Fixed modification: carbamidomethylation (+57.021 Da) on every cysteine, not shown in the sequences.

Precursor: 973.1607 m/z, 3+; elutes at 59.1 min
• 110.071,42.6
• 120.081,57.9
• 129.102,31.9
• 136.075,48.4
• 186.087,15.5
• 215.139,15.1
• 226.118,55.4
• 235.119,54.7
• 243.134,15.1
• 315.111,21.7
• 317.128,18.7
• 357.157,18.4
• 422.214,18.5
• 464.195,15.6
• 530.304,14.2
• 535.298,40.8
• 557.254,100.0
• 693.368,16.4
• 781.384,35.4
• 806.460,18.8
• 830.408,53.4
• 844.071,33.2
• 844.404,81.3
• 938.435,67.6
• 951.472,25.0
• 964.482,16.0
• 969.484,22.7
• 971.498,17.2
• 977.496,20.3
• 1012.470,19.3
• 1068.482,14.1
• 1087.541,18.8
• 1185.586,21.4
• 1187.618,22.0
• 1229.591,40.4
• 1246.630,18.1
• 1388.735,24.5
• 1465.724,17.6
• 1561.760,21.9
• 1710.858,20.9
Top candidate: ELYSALKGDPIHQAGPAFDYLENALGK
How sure: 60%
Observed mass: 2916.460 Da
Matched peaks: imm. H (110.07), imm. F (120.08), y1-18 (129.10), imm. Y (136.08), a2 (215.14), int. AGP (226.12), b2 (243.13), b9 (977.50), b20^2+ (1087.54), b11 (1187.62), y14 (1465.72)

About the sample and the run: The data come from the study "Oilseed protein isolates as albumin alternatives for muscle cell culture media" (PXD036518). Sample details: organism: Glycine max; material: soybean protein isolate; extract: alkaline extraction, acid precipitation, soluble at pH 7.2, ultrafiltration 3 kDa. Digestion enzyme: trypsin. Instrument = Orbitrap Exploris 480; fragmentation = HCD.